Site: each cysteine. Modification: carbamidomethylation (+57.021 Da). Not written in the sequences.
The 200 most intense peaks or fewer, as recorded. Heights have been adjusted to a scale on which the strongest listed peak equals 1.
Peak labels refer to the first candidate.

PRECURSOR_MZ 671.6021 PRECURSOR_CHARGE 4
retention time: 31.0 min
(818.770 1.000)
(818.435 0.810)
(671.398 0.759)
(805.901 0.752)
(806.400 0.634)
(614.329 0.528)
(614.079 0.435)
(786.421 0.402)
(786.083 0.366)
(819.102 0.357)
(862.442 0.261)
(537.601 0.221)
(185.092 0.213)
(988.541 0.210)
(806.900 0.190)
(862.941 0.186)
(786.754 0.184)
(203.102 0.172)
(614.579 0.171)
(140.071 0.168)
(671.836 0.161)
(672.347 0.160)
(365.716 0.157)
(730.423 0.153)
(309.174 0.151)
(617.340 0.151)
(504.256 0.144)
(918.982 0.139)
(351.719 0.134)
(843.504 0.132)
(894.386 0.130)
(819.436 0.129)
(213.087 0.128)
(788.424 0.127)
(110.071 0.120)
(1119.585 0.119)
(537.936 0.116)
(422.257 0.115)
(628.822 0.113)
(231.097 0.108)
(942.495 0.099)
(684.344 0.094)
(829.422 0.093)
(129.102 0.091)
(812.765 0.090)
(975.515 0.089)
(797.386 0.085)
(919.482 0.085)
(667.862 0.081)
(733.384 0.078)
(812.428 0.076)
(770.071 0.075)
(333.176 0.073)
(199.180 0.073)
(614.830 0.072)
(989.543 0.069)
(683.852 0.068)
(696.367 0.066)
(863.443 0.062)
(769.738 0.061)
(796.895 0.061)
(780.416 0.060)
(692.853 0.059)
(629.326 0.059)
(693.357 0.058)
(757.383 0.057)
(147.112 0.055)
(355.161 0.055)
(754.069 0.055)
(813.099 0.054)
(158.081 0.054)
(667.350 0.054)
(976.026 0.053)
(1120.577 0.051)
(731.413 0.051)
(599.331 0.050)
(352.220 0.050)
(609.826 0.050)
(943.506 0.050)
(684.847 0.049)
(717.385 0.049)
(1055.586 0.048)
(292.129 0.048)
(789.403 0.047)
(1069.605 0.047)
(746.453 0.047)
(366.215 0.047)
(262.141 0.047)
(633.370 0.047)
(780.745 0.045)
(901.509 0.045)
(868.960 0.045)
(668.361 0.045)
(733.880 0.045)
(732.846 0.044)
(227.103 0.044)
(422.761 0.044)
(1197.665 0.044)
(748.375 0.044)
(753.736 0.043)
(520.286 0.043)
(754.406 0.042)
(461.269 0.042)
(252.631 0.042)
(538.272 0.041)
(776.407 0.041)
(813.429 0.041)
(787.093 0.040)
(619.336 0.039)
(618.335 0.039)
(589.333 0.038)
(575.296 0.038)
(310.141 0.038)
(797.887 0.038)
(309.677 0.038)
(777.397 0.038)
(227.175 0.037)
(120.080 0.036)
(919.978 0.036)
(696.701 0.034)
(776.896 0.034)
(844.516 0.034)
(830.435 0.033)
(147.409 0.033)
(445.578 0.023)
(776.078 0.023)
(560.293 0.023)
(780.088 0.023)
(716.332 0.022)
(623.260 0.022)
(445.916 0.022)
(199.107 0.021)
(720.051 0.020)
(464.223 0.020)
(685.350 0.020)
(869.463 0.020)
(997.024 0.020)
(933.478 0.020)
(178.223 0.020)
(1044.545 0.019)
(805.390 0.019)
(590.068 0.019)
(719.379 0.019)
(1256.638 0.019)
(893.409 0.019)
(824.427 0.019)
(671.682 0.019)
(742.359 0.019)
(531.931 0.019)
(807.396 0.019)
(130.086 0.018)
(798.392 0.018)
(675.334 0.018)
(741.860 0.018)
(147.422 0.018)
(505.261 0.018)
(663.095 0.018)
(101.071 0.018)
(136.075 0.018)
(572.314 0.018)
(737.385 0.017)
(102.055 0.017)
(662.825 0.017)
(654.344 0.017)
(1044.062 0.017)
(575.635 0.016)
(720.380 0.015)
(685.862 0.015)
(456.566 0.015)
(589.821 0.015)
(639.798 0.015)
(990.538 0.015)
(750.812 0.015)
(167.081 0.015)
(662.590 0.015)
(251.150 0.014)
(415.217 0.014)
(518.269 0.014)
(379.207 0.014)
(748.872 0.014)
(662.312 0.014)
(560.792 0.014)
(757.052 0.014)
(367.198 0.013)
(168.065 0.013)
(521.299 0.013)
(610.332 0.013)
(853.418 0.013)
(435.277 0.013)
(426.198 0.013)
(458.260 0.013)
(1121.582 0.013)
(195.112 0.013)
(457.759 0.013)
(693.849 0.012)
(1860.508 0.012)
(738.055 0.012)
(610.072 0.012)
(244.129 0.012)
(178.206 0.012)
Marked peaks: 147.112 is y(1) | 262.141 is y(2) | 333.176 is y(3) | 461.269 is y(4) | 589.333 is y(5) | 717.385 is y(6) | 788.424 is y(7) | 901.509 is y(8) | 988.541 is y(9) | 1119.585 is y(10) | 560.293 is y(10) 2+ | 1256.638 is y(11) | 628.822 is y(11) 2+ | 692.853 is y(12) 2+ | 805.901 is y(14) 2+ | 537.601 is y(14) 3+ | 862.442 is y(15) 2+ | 575.296 is y(15) 3+ | 918.982 is y(16) 2+ | 1044.062 is y(18) 2+ | 696.367 is y(18) 3+ | 720.051 is y(19) 3+ | 753.736 is y(20) 3+ | 786.083 is y(21) 3+ | 589.821 is y(21) 4+ | 818.435 is y(22) 3+ | 614.079 is y(22) 4+ | 231.097 is b(2) | 129.102 is y(1)-H2O | 130.086 is y(1)-NH3 | 244.129 is y(2)-H2O | 683.852 is y(12)-H2O 2+ | 684.344 is y(12)-NH3 2+ | 748.375 is y(13)-H2O 2+ | 796.895 is y(14)-H2O 2+ | 797.386 is y(14)-NH3 2+ | 213.087 is b(2)-H2O | 310.141 is b(3)-H2O | 716.332 is b(7)-H2O | 829.422 is b(8)-H2O | 415.217 is b(8)-H2O 2+ | 942.495 is b(9)-H2O | 1055.586 is b(10)-H2O | 102.055 is a(1) | 203.102 is a(2) | 667.350 is prec-NH3 4+ | 195.112 is int PP | 199.107 is int TP | 199.180 is int LI-CO | 227.103 is int PE | 227.175 is int LI | 251.150 is int HL | 355.161 is int PEQ | 367.198 is int PPTA | 435.277 is int AHLI | 504.256 is int PPTAH | 520.286 is int PTAHL | 617.340 is int PPTAHL | 623.260 is int PEQHM | 633.370 is int PTAHLI | 101.071 is immonium Q | 110.071 is immonium H | 505.261 is int PPTAH isotope | 537.936 is y(14) 3+ isotope | 538.272 is y(14) 3+ 2nd isotope | 560.792 is y(10) 2+ isotope | 575.635 is y(15) 3+ isotope | 590.068 is y(21) 4+ isotope | 614.329 is y(22) 4+ isotope | 614.579 is y(22) 4+ 2nd isotope | 614.830 is y(22) 4+ 3rd isotope | 618.335 is int PPTAHL isotope | 629.326 is y(11) 2+ isotope | 684.847 is y(12)-NH3 2+ isotope | 685.350 is y(12)-NH3 2+ 2nd isotope | 685.862 is y(12)-NH3 2+ 3rd isotope | 693.357 is y(12) 2+ isotope | 693.849 is y(12) 2+ 2nd isotope | 696.701 is y(18) 3+ isotope | 720.380 is y(19) 3+ isotope | 748.872 is y(13)-H2O 2+ isotope | 754.069 is y(20) 3+ isotope | 754.406 is y(20) 3+ 2nd isotope | 786.421 is y(21) 3+ isotope | 786.754 is y(21) 3+ 2nd isotope | 787.093 is y(21) 3+ 3rd isotope | 797.887 is y(14)-NH3 2+ isotope | 798.392 is y(14)-NH3 2+ 2nd isotope | 806.400 is y(14) 2+ isotope | 806.900 is y(14) 2+ 2nd isotope | 807.396 is y(14) 2+ 3rd isotope | 818.770 is y(22) 3+ isotope | 819.102 is y(22) 3+ 2nd isotope | 819.436 is y(22) 3+ 3rd isotope | 830.435 is b(8)-H2O isotope | 862.941 is y(15) 2+ isotope | 863.443 is y(15) 2+ 2nd isotope | 919.482 is y(16) 2+ isotope | 919.978 is y(16) 2+ 2nd isotope | 943.506 is b(9)-H2O isotope | 989.543 is y(9) isotope | 990.538 is y(9) 2nd isotope | 1120.577 is y(10) isotope | 1121.582 is y(10) 2nd isotope
Best match: ETPPTAHLILPEQHMSLAQQKADK
Chance of being right: 99%
Molecular formula: C117H191N33O37S
Precursor mass error: -0.2 ppm
Share of listed intensity explained: 69%
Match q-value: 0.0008

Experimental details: Synthetic tryptic peptide pools, 1 h LC gradient, Orbitrap Fusion Lumos, DDA with HCD, ion trap CID, ETD fragmentation methods. For these spectra the fragmentation method was HCD. No biological sample was used; the peptides were synthesised.